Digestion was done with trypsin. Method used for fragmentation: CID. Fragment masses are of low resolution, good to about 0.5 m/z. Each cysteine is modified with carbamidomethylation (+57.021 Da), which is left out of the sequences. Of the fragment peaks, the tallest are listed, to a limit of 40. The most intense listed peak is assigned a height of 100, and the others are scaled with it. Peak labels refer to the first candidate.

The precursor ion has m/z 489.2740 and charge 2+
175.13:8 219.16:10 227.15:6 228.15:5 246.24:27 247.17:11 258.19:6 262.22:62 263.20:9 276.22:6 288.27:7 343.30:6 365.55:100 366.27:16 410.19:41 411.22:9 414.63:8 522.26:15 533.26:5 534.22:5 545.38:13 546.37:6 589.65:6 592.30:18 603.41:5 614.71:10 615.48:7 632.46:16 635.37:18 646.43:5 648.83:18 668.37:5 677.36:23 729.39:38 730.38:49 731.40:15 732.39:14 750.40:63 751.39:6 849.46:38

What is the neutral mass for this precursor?
Computed: 976.533 Da. Method: (m/z − 1.00728) × 2.

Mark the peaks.
175.13 y(1) | 246.24 y(2) | 522.26 y(4) | 635.37 y(5) | 750.40 y(6) | 849.46 y(7) | 343.30 b(3) | 603.41 b(5) | 751.39 y(6) isotope

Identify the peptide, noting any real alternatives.
KVDLFEAR
Probability: 99%

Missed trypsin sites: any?
1; cleavage was missed after K1.